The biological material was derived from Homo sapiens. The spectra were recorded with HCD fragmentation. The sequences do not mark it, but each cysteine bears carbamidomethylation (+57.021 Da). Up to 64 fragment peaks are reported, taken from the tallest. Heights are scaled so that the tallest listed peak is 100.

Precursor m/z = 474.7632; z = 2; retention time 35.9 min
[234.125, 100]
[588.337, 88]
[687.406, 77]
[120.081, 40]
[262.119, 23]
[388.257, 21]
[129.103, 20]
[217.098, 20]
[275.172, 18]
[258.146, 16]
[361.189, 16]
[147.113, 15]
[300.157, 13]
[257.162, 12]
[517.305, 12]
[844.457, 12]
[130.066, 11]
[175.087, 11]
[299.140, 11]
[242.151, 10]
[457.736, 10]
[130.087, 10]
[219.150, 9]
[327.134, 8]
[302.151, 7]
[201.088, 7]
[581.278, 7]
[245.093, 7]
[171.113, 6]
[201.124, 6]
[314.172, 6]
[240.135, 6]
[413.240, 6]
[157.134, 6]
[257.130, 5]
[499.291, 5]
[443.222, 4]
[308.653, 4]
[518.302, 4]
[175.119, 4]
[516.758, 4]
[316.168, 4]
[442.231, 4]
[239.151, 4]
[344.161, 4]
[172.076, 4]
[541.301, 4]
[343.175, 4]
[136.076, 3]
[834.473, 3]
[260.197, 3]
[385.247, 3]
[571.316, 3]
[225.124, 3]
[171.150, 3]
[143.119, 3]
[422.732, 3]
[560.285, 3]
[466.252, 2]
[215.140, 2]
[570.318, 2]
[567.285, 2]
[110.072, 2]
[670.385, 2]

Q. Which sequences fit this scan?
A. NFVAEIQK
Assignment confidence: very high, 99%
Other contenders: nothing close

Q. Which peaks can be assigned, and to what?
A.
m/z 234.125: a2
m/z 588.337: y5
m/z 687.406: y6
m/z 120.081: imm F
m/z 262.119: b2
m/z 388.257: y3
m/z 129.103: y1-H2O
m/z 275.172: y2
m/z 258.146: y2-NH3
m/z 361.189: b3
m/z 147.113: y1
m/z 300.157: internal VAE
m/z 257.162: y2-H2O
m/z 242.151: internal IQ
m/z 130.087: y1-NH3
m/z 201.088: internal AE
m/z 245.093: b2-NH3
m/z 171.113: internal VA
m/z 314.172: internal AEI
m/z 413.240: internal VAEI
m/z 499.291: y4-H2O
m/z 442.231: internal AEIQ
m/z 344.161: b3-NH3
m/z 343.175: b3-H2O
m/z 834.473: y7
m/z 571.316: y5-NH3
m/z 143.119: internal VA-CO
m/z 466.252: precursor-NH3²⁺
m/z 670.385: y6-NH3

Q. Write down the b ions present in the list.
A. b2 and b3.

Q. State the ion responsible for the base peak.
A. For m/z 234.125, the assignment is a2: the first 2 residues (NF), charge 1+, minus CO.

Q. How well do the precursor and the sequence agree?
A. We calculate m/z 474.7611, so the error is +4.4 ppm.